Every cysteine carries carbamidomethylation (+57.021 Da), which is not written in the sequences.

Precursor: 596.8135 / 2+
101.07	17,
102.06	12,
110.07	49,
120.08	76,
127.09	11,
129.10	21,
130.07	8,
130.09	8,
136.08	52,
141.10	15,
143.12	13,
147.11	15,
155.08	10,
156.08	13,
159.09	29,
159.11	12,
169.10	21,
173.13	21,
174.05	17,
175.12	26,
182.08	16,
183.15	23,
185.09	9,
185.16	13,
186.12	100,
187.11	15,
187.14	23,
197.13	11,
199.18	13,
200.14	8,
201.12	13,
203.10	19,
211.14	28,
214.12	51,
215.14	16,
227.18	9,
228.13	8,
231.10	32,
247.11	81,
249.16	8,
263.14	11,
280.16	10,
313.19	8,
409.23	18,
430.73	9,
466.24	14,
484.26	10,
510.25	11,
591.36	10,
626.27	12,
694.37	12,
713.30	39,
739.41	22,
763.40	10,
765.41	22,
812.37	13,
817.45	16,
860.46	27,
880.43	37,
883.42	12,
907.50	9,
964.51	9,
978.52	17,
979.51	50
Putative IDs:
- NVVDAALFMGR (secure)
Formula: C52H85N15O15S
Precursor error: +4.5 ppm
Matched intensity: 29%
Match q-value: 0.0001
Precursor neutral mass: 1191.612 Da
Fragment ions: 175.12 y1, 510.25 y4, 694.37 y6, 765.41 y7, 880.43 y8, 979.51 y9, 214.12 b2, 313.19 b3, 186.12 a2, 120.08 imm F

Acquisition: The origin of the sample is Arabidopsis thaliana. The sample: material: anthers; time: flower stage 12-15; genotype: QQS overexpression (35S:QQS-Flag); extract: anti-FLAG immunoprecipitation. Peptides were generated by digestion with trypsin. Tandem mass spectra were obtained on LTQ by means of HCD fragmentation.